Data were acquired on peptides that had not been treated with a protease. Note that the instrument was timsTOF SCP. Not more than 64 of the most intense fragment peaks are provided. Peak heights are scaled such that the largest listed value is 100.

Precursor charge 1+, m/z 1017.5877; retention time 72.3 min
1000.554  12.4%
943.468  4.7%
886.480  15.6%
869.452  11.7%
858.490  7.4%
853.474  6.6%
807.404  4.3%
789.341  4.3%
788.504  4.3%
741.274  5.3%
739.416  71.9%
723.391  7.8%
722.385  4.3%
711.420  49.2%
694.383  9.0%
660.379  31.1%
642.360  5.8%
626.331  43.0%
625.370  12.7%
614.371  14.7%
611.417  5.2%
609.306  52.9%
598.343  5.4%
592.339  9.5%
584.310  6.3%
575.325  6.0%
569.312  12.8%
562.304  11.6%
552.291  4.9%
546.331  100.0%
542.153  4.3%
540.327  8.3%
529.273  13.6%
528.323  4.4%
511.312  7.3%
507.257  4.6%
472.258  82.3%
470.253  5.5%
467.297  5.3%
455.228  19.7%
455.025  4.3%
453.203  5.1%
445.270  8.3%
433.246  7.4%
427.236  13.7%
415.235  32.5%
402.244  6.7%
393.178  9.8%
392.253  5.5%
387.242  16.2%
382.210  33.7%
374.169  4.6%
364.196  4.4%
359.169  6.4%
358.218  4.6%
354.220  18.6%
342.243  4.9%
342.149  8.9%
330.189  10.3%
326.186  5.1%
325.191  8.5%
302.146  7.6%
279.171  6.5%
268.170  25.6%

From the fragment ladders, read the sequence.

The 1+ precursor at m/z 1017.5877 corresponds to a neutral mass of 1016.580 Da.

y series (read from the C-terminus; start 19.018, water plus a proton):
y2 279.171: +260.153 = a gap that may be F + L/I (this step gives no order)
y3 392.253: +113.082 = L/I
y5 546.331: +154.078 = a gap that may be G + P (this step gives no order)
y6 660.379: +114.048 = N
MH+ minus the last y ion: 357.21 = unidentified residues

We read the b series from the N-terminus, starting from a proton (1.007):
b(n) 358.218: +357.211 = unidentified residues
b(n) 472.258: +114.040 = N
b(n) 569.312: +97.054 = P
b(n) 626.331: +57.019 = G
b(n) 739.416: +113.085 = L/I
b(n) 886.480: +147.064 = F
MH+ - H2O - last b ion: 113.10 = L/I

What the steps support is <357.211>NPGLFL; they leave the rest open. Leu and Ile weigh the same, so both are written L.

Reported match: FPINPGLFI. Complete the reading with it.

Gap 357.211 -> FPI (357.205)
Peptide mass: 1016.570 Da (calculated).

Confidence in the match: 99%
Marked peaks: int PGL 268.170; y2 279.171; int PIN 325.191; b3 358.218; int INPG 382.210; y3 392.253; int PGLF 415.235; b4-NH3 455.228; b4 472.258; y5 546.331; b5-NH3 552.291; b5 569.312; int PINPGL 592.339; a6 598.343; b6-NH3 609.306; b6 626.331; y6 660.379; a7 711.420; b7-NH3 722.385; b7 739.416; y8-NH3 853.474; a8 858.490; b8-NH3 869.452; b8 886.480; p-NH3 1000.554